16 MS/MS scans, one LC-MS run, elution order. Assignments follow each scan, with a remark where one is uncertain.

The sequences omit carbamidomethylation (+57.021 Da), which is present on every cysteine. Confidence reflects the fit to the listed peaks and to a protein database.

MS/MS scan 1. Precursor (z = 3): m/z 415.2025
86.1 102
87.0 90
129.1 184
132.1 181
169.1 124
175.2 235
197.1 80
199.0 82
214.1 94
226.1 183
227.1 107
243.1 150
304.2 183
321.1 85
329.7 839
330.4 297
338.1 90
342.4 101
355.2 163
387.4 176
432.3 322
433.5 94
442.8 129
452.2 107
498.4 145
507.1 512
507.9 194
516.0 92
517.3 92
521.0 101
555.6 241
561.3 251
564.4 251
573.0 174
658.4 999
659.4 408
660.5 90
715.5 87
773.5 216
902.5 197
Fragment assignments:
- y1 +R, 175.2
- y2 +E, 304.2
- y3 +K, 432.3
- y4 +E, 561.3
- y5 +P, 658.4
- y5++, 329.7
- y6 +D, 773.5
- y6++, 387.4
- y7 +E, 902.5
- y8++ +Q, 516.0
- y9++ +N, 573.0
- b2 +VN, 214.1
- y7-H2O++, 442.8
- b6++ or b3, 342.4
- y3 isotope, 433.5
- y5 isotope, 659.4
Sequences that fit:
#1 VNQEDPEKER (confident, 99%)

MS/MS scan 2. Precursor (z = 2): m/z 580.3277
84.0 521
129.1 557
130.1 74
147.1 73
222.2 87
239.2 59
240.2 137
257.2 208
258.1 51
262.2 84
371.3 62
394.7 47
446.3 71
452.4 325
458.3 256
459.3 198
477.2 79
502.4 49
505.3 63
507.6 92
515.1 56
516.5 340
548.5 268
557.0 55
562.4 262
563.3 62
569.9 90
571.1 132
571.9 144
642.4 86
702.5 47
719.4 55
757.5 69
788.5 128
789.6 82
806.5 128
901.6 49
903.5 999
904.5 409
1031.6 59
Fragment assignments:
- y1 +K, 147.1
- y2 +D, 262.2
- y4 +PV, 458.3
- y7 +GGF, 719.4
- y8 +S, 806.5
- y9 +P, 903.5
- y9++, 452.4
- y10 +K, 1031.6
- y10++, 516.5
- b2 +KK, 257.2
- b7, 702.5
- y1-H2O, 129.1
- y8-H2O, 788.5
- y8-H2O++, 394.7
- b2-H2O, 239.2
- b2-NH3, 240.2
- b10++ or y10-H2O++, 507.6
- precursor-H2O++, 571.1
- y8-H2O isotope, 789.6
- y9 isotope, 904.5
Sequences that fit:
#1 KKPSGGFPVDK (confident, 99%)

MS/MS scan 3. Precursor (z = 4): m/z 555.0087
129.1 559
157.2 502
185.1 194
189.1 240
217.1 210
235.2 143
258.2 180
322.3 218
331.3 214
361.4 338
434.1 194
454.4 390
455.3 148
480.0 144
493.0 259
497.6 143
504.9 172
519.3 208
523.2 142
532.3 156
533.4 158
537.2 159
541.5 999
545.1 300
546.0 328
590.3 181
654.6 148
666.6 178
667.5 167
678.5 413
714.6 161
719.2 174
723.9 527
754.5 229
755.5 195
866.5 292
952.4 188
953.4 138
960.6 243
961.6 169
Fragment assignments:
- y4, 532.3
- y5++ +E, 331.3
- y8++ +HAD, 493.0
- y9++ +P, 541.5
- y9+++, 361.4
- y14++, 866.5
- y17+++ +PGM[+15.9949], 678.5
- b2 +AI, 185.1
- y1-H2O, 129.1
- y2-H2O, 258.2
- a2, 157.2
Sequences that fit:
#1 AIPGM[+15.9949]YNEEDPHADEKKEK (probable, 90%)

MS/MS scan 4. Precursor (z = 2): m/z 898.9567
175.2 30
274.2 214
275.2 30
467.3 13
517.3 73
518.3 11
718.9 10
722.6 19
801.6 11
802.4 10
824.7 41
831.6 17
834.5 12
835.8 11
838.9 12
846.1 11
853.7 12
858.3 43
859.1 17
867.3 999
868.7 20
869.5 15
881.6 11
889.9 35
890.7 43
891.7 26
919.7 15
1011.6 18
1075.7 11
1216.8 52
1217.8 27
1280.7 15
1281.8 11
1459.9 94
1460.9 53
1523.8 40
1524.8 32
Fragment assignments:
- y1 +R, 175.2
- y2 +V, 274.2
- y4 +QD, 517.3
- b12, 1280.7
- b14 +QD, 1523.8
- precursor-H2O++, 889.9
- y4 isotope, 518.3
- b12 isotope, 1281.8
- b14 isotope, 1524.8
Sequences that fit:
#1 APQAVVRPQM[+15.9949]ADQDVR (probable, 90%)

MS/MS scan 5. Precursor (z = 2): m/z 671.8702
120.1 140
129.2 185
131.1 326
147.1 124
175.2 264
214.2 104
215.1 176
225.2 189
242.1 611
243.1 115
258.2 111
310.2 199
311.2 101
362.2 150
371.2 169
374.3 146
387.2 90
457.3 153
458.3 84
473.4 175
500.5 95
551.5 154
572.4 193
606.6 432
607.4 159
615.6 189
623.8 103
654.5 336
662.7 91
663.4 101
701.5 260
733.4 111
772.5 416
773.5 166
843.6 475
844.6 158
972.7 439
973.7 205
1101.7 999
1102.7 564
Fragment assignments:
- y1 +R, 175.2
- y3 +AK, 374.3
- y4 +V, 473.4
- y5 +V, 572.4
- y6 +E, 701.5
- y7 +A, 772.5
- y8 +A, 843.6
- y9 +E, 972.7
- y10 +E, 1101.7
- y10++, 551.5
- y11++ +Q, 615.6
- b2 +LQ, 242.1
- b3 +E, 371.2
- b2-NH3, 225.2
- a2, 214.2
- y7 isotope, 773.5
- y8 isotope, 844.6
- y9 isotope, 973.7
- y10 isotope, 1102.7
Sequences that fit:
#1 LQEEAAEVVAKR (confident, 99%)

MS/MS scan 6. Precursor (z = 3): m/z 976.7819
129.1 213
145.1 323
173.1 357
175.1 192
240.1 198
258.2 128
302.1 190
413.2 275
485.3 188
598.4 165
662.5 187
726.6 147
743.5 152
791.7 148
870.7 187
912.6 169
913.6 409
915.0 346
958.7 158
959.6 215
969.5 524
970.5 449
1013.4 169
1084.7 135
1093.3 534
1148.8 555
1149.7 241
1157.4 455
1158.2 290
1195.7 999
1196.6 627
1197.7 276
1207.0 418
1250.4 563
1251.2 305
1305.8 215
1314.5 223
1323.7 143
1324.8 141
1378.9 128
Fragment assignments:
- y1 +R, 175.1
- y3 +TH, 413.2
- y6 +TND, 743.5
- y8++ +PE, 485.3
- y10 +PE, 1195.7
- y11 +K, 1323.7
- y11++, 662.5
- y12++ +K, 726.6
- y17++, 1013.4
- y19++ +QC, 1157.4
- y20++ +V, 1207.0
- y21++ +S, 1250.4
- y22++ +Q, 1314.5
- y23++ +E, 1378.9
- b2 +TA, 173.1
- b3 +E, 302.1
- a2, 145.1
- y10++ or b6-H2O, 598.4
- y8 or y16++, 969.5
- b19-H2O++ or y18-NH3++, 1084.7
- y18++ or b19++, 1093.3
- y10 isotope, 1196.6
- y11 isotope, 1324.8
Sequences that fit:
#1 TAEQSVQCSLEDEKKPEPETNDTHR (confident, 99%)

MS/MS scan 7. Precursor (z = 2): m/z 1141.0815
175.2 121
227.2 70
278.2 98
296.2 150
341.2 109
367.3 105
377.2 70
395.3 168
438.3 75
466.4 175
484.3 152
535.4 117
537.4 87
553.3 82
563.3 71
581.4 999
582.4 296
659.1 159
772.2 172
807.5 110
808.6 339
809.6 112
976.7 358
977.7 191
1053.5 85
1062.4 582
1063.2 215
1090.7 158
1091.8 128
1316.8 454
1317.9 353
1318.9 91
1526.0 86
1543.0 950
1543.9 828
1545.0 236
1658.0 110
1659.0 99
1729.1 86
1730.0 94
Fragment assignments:
- y1 +R, 175.2
- y7, 808.6
- y9 +PA, 976.7
- y10 +N, 1090.7
- y12 +PE, 1316.8
- y12++, 659.1
- y14 +PE, 1543.0
- y14++, 772.2
- y15 +D, 1658.0
- y16 +A, 1729.1
- y20++, 1062.4
- b6, 553.3
- y14-NH3, 1526.0
- b6-H2O, 535.4
- y7 isotope, 809.6
- y9 isotope, 977.7
- y10 isotope, 1091.8
- y12 isotope, 1317.9
- y14 isotope, 1543.9
- y15 isotope, 1659.0
- y16 isotope, 1730.0
Sequences that fit:
#1 ASPPTVADPEPENPAPATHVKR (probable, 90%)

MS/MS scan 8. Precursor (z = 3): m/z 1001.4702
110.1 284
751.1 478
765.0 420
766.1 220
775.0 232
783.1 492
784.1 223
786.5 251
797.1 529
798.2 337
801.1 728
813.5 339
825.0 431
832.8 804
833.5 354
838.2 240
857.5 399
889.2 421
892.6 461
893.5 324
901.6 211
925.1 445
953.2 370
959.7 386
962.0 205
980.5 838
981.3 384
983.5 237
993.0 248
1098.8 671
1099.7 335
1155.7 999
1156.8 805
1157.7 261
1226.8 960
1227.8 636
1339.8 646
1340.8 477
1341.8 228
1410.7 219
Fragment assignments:
- y7, 813.5
- y10 +PTS, 1098.8
- y11 +G, 1155.7
- y12 +A, 1226.8
- y13 +L, 1339.8
- y14 +A, 1410.7
- b13++, 832.8
- b14++ +L, 889.2
- b16++ +AG, 953.2
- y9-H2O, 983.5
- b12++ or b21+++, 797.1
- imm(H), 110.1
- y10 isotope, 1099.7
- y11 isotope, 1156.8
- y12 isotope, 1227.8
- y13 isotope, 1340.8
Sequences that fit:
#1 LM[+15.9949]QM[+15.9949]IEDRDCMHALAGPTSPTQLAQR (possible, 45%)
#2 LMQM[+15.9949]IEDRDCM[+15.9949]HALAGPTSPTQLAQR (unlikely, 30%)
#3 LM[+15.9949]QMIEDRDCM[+15.9949]HALAGPTSPTQLAQR (unlikely, 10%)

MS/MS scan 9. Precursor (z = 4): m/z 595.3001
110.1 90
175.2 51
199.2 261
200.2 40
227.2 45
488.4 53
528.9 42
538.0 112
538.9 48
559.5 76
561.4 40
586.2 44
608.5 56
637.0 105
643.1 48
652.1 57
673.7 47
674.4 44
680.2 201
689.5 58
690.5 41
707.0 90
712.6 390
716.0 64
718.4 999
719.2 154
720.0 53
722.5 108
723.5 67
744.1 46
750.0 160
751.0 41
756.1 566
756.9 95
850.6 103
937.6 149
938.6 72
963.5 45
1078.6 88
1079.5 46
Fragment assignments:
- y1 +R, 175.2
- y4 +TLV, 488.4
- y5 +A, 559.5
- y6 +Y, 722.5
- y7 +Q, 850.6
- y8 +S, 937.6
- y9++ +H, 538.0
- y11++ +ID, 652.1
- y16+++, 637.0
- y18+++ +DE, 718.4
- b2 +LL, 227.2
- y11-H2O++, 643.1
- b12-H2O++, 712.6
- a2, 199.2
- y19-H2O+++ or y19-NH3+++, 750.0
- y19+++ or b13-H2O++, 756.1
- imm(H), 110.1
- y8 isotope, 938.6
Sequences that fit:
#1 LLDENRDGYIDHSQYATLVR (confident, 99%)

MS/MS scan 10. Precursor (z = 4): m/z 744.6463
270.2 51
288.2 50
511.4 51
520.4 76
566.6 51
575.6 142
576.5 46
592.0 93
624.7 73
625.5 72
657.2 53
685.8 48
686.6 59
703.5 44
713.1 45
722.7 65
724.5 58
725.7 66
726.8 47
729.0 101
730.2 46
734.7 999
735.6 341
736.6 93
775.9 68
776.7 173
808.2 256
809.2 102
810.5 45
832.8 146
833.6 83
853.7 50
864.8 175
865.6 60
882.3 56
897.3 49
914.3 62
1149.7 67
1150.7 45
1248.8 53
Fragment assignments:
- y10++, 592.0
- y12++ +ST, 685.8
- y13++ +P, 734.7
- y14++ +M[+15.9949], 808.2
- y15++ +I, 864.8
- y16++ +V, 914.3
- b3 +SSI, 288.2
- b6 +IQQ, 657.2
- b10, 1149.7
- b10++, 575.6
- b11 +V, 1248.8
- b3-H2O, 270.2
- b10 isotope, 1150.7
Sequences that fit:
#1 SSIIQQHNLQVIM[+15.9949]PSTPANTFHALRR (probable, 90%)

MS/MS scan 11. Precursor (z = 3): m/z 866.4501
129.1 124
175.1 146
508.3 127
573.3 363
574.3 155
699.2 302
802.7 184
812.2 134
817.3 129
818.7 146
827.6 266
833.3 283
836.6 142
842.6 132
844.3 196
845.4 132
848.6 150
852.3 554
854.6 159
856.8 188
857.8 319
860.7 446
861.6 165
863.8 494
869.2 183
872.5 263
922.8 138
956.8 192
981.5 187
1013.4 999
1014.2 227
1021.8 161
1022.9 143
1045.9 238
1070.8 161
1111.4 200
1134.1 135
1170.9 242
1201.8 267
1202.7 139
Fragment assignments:
- y1 +R, 175.1
- y4 +MTT, 508.3
- y7 +PVE, 833.3
- y11, 1201.8
- y16++, 863.8
- y18++ +GE, 956.8
- y19++ +L, 1013.4
- y20++ +D, 1070.8
- y22++ +AE, 1170.9
- b5, 573.3
- b8 +LGE, 872.5
- b13++, 699.2
- b19++, 981.5
- b20++ +E, 1045.9
- b21++ +M, 1111.4
- b18-H2O++, 922.8
- y16-H2O++ or b8-H2O, 854.6
- precursor-H2O+++, 860.7
- b5 isotope, 574.3
- y11 isotope, 1202.7
Sequences that fit:
#1 TRAEDLGEAPLSRPASIPVEMTTR (confident, 99%)

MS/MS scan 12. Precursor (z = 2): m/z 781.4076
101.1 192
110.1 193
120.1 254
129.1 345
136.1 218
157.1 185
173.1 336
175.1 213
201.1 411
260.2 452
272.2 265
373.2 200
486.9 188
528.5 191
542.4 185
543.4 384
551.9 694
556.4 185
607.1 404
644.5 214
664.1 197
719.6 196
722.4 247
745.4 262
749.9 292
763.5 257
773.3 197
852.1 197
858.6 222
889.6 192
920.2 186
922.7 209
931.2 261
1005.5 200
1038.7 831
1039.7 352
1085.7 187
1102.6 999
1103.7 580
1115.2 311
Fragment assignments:
- y1 +R, 175.1
- y2 +P, 272.2
- y3 +T, 373.2
- y5 +GI, 543.4
- y6 +T, 644.5
- y7 +T, 745.4
- y8 +L, 858.6
- y9 +M[+15.9949], 1005.5
- y10 +P, 1102.6
- y10++, 551.9
- b2 +SL, 201.1
- y1-H2O, 157.1
- y10-NH3, 1085.7
- a2, 173.1
- y10 isotope, 1103.7
Sequences that fit:
#1 SLMQPM[+15.9949]LTTGITPR (confident, 99%)

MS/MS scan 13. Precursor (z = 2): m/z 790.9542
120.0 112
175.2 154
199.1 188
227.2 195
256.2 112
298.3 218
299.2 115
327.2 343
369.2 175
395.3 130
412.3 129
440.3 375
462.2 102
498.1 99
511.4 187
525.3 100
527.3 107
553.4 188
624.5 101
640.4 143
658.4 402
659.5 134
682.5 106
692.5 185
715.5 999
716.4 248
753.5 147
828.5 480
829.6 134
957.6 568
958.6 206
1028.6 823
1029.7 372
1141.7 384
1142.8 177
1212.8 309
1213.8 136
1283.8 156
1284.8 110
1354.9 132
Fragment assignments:
- y1 +R, 175.2
- y4 +SAE, 462.2
- y6 +PV, 658.4
- y7 +G, 715.5
- y8 +L, 828.5
- y9 +E, 957.6
- y10 +A, 1028.6
- y11 +L, 1141.7
- y12 +A, 1212.8
- y13 +A, 1283.8
- y14 +A, 1354.9
- b2 +IL, 227.2
- b3 +A, 298.3
- b4 +A, 369.2
- b5 +A, 440.3
- b6 +L, 553.4
- b7 +A, 624.5
- b8 +E, 753.5
- y6-H2O, 640.4
- a2, 199.1
- a5, 412.3
- a6, 525.3
- y6 isotope, 659.5
- y7 isotope, 716.4
- y8 isotope, 829.6
- y9 isotope, 958.6
- y10 isotope, 1029.7
- y11 isotope, 1142.8
- y12 isotope, 1213.8
- y13 isotope, 1284.8
Sequences that fit:
#1 ILAAALAELGPVSAER (confident, 99%)

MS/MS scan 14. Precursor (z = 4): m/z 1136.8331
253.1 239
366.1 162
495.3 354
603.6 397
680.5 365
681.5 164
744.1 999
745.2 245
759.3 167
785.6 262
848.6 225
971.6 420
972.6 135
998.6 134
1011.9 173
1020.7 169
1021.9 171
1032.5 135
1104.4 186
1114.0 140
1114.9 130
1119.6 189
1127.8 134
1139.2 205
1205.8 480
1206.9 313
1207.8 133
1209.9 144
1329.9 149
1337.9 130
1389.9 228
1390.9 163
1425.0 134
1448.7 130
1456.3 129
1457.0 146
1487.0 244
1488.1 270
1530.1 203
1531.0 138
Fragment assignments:
- y6, 680.5
- y8 +PA, 848.6
- y9 +Y, 1011.9
- y11 +PP, 1205.8
- y11++, 603.6
- y13 +PS, 1389.9
- y14 +P, 1487.0
- y14++, 744.1
- b2 +HD, 253.1
- b3 +L, 366.1
- b4 +E, 495.3
- b25++, 1456.3
- b25+++, 971.6
- b26++ +M[+15.9949], 1530.1
- b29+++ +PPS, 1114.0
- y6 isotope, 681.5
- y11 isotope, 1206.9
- y13 isotope, 1390.9
- y14 isotope, 1488.1
Sequences that fit:
#1 HDLEPLPPSISFRPHHNLADPVYYDM[+15.9949]PPSPPYPAPPLLLK (probable, 90%)

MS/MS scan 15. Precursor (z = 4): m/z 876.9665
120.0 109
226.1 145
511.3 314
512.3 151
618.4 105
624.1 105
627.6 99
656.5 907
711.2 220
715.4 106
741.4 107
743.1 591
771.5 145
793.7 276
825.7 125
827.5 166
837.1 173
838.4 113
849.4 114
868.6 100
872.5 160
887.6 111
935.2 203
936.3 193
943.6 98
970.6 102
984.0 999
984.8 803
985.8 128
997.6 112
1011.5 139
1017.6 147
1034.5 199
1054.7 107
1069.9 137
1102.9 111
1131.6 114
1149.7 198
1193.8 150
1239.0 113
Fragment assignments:
- y9, 771.5
- y11++ +LH, 511.3
- y18++, 837.1
- y20++ +PV, 935.2
- y21++ +P, 984.0
- y21+++, 656.5
- y23++ +GD, 1069.9
- y27++, 1239.0
- y33+++, 997.6
- y37+++, 1131.6
- b8-NH3, 741.4
- b11-H2O, 1011.5
- precursor-H2O++++, 872.5
Sequences that fit:
#1 LSLSDANGASIPGALGDPPVSPAVLSPLHGPAGAVSGR (probable, 90%)

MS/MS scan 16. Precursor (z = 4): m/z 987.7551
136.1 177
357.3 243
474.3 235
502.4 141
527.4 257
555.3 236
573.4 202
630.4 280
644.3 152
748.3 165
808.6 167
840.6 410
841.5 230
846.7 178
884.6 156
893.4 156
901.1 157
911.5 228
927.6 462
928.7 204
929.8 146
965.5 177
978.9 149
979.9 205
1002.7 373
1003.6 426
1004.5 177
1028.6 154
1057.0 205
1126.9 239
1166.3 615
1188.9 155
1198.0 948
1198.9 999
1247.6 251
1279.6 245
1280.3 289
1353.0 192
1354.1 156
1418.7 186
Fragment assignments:
- y6, 502.4
- y8 +GA, 630.4
- y10 +PL, 840.6
- y11 +S, 927.6
- y25++, 1198.0
- y26++ +Y, 1279.6
- y27++ +F, 1353.0
- y28++ +M, 1418.7
- b5, 474.3
- b7 +VA, 644.3
- y25-H2O++, 1188.9
- b4-H2O, 357.3
- b6 or y7, 573.4
- imm(Y), 136.1
- y10 isotope, 841.5
- y11 isotope, 928.7
Sequences that fit:
#1 TDASVVAPASTLMFYPVSPRPEAQTGM[+15.9949]SLSPLGAGGLGAK (likely, 70%)
#2 TDASVVAPASTLM[+15.9949]FYPVSPRPEAQTGMSLSPLGAGGLGAK (unlikely, 20%)

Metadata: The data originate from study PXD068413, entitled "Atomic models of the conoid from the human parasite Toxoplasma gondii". The sample derives from Toxoplasma gondii. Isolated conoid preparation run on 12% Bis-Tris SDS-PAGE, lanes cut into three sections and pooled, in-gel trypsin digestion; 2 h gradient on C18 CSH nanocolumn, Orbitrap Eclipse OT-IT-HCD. The digesting enzyme was trypsin. The spectra were recorded on Orbitrap Eclipse. Fragment m/z values are accurate only to about 0.5.